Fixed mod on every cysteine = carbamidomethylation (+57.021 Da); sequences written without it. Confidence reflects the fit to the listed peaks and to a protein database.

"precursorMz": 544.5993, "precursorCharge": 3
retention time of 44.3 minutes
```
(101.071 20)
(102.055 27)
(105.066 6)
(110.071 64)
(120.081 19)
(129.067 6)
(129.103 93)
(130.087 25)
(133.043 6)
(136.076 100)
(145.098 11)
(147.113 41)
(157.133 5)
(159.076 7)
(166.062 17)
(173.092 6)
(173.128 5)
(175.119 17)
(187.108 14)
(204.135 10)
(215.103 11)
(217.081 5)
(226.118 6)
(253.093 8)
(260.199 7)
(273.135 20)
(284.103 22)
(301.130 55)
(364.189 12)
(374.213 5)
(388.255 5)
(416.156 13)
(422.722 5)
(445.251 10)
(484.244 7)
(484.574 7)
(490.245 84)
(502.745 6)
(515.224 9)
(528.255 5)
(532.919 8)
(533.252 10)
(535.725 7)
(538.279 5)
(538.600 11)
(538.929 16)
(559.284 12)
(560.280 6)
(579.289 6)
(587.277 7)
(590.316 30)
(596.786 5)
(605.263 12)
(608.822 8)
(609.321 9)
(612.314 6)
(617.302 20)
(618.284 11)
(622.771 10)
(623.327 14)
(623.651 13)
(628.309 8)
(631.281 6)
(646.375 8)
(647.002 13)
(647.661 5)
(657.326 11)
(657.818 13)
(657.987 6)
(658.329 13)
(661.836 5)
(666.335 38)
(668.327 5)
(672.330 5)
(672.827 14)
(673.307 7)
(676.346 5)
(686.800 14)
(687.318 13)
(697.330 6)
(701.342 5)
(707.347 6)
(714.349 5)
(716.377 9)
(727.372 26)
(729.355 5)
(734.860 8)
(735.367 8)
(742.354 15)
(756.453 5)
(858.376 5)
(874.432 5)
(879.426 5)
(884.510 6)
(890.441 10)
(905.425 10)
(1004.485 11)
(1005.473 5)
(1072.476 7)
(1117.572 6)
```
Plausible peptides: {"YHDVLNYHSDQIK": 0.99}
Calculated mass: 1630.7740 Da
Explained intensity: 63%
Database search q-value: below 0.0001
Measured neutral mass: 1630.776 Da
Assignments:
y1: 147.113
y2: 260.199
y3: 388.255
y5: 590.316
y6: 727.372
y6²⁺: 364.189
y7: 890.441
y8: 1004.485
y8²⁺: 502.745
y9: 1117.572
y9²⁺: 559.284
y10²⁺: 608.822
y11²⁺: 666.335
y12²⁺: 734.860
y12³⁺: 490.245
b2: 301.130
b3: 416.156
b4: 515.224
b5: 628.309
b6: 742.354
b7: 905.425
b10²⁺: 622.771
b11²⁺: 686.800
y1-H2O: 129.103
y1-NH3: 130.087
y11-H2O²⁺: 657.326
y11-NH3²⁺: 657.818
a2: 273.135
p-H2O³⁺: 538.600
p-NH3³⁺: 538.929
int DV-CO: 187.108
int DV: 215.103
int HD: 253.093
int LNYH: 528.255
immonium Q: 101.071
immonium H: 110.071
immonium Y: 136.076
y10²⁺ iso1: 609.321
y12²⁺ iso1: 735.367

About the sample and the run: The sample: material: tempeh; extract: SDS lysate, S-Trap tryptic peptides. Proteolysis was carried out with trypsin. Peptides were fragmented with HCD and the spectra were recorded on Orbitrap Exploris 480.